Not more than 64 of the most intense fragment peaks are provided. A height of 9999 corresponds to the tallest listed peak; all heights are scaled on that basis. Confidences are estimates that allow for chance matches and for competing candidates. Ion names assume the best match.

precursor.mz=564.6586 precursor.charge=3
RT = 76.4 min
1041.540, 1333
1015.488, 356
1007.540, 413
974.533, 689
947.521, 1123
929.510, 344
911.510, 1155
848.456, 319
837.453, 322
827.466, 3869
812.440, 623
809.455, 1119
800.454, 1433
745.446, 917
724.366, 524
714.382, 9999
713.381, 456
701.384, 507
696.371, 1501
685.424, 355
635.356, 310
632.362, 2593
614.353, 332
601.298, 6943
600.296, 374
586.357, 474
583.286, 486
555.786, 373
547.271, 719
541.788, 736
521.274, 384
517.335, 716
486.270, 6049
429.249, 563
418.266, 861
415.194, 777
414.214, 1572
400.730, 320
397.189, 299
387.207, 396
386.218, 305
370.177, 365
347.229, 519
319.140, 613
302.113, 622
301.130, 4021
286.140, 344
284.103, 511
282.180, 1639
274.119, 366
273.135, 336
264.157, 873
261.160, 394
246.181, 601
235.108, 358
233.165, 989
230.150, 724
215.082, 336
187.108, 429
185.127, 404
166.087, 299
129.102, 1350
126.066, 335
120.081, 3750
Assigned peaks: 120.081 imm(F), 187.108 b(2), 246.181 y(2), 286.140 int. DVA, 347.229 y(3), 400.730 b(8) 2+, 418.266 y(4), 517.335 y(5), 586.357 b(6), 614.353 y(6)-H2O, 632.362 y(6), 685.424 b(7), 745.446 y(7), 800.454 b(8), 929.510 b(9)-H2O, 947.521 b(9), 1007.540 y(9)
Candidates:
#1 VSKTLGVDFIDVATKV (near certain)
Modifications: none | Calculated monoisotopic mass: 1690.9505 Da | Precursor error: +2.0 ppm | Share of listed intensity explained: 21% | Bonds covered: 10 of 15 | Observed mass: 1690.954 Da | Order taken from the database: V1-S2, K3-G6, K15-V16

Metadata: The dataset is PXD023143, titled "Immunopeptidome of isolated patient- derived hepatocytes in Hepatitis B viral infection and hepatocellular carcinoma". organism=Homo sapiens. Experimental condition: extract: HLA-I bound peptides (immunoprecipitation). Digestion: none; peptides measured without protease treatment. Fragmentation was carried out by HCD, with Orbitrap Fusion Lumos as the instrument.